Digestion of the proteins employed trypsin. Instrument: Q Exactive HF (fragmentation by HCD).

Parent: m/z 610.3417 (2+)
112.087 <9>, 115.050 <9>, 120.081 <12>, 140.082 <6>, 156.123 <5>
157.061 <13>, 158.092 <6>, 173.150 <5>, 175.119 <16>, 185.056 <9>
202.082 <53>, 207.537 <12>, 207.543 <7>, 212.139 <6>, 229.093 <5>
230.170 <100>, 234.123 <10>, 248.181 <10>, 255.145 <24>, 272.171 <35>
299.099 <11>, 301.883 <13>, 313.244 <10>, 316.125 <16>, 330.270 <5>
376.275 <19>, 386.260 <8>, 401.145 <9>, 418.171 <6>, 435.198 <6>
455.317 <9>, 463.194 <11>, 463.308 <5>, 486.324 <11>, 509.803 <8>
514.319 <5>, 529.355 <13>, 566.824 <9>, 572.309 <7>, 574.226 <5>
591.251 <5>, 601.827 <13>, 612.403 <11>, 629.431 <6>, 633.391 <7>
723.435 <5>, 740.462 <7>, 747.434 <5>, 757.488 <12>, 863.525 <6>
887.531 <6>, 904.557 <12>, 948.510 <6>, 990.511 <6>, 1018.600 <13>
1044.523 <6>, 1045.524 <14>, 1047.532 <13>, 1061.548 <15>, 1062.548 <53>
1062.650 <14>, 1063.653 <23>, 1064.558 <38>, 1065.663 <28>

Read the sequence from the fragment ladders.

Taking the precursor at m/z 610.3417 with its charge of 2+, we get a neutral mass of 1218.669 Da.

y ladder, starting at 19.018 for water plus a proton, read from the C-terminus:
y1 175.119: +156.101 = R
y2 272.171: +97.052 = P
y3 629.431: +357.260 = K(+229.16)
y4 757.488: +128.057 = Q
y5 904.557: +147.069 = F
y6 1018.600: +114.043 = N
Taking the last y ion from MH+ leaves 201.08 = a gap that fits N + S (order open)

b series from the N-terminal end, starting value H+ (1.007):
b2 202.082: +201.075 = a gap that fits N + S (order open)
b3 316.125: +114.043 = N
b4 463.194: +147.069 = F
b5 591.251: +128.057 = Q
b6 948.510: +357.259 = K(+229.16)
What remains between the final b ion and the whole peptide (MH+, less water)? 253.16 = a gap that fits P + R (order open)

What the steps support is (201.075 Da)NFQK(+229.16)PR; they leave the rest open.

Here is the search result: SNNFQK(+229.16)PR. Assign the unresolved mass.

SN accounts for the 201.075 gap (calc. 201.075).
The whole peptide comes to 1218.667 Da, against 1218.669 measured.

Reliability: 0.99
Ions assigned:
175.119	y1
272.171	y2
629.431	y3
757.488	y4
904.557	y5
1018.600	y6
509.803	y6(2+)
566.824	y7(2+)
202.082	b2
316.125	b3
463.194	b4
591.251	b5
948.510	b6
158.092	y1-17
255.145	y2-17
612.403	y3-17
740.462	y4-17
887.531	y5-17
185.056	b2-17
299.099	b3-17
574.226	b5-17
435.198	a4
601.827	p-17(2+)
633.391	int. FQK(+229.16)
747.434	int. NFQK(+229.16)
112.087	Imm-R-17
120.081	Imm-F
230.170	tag ion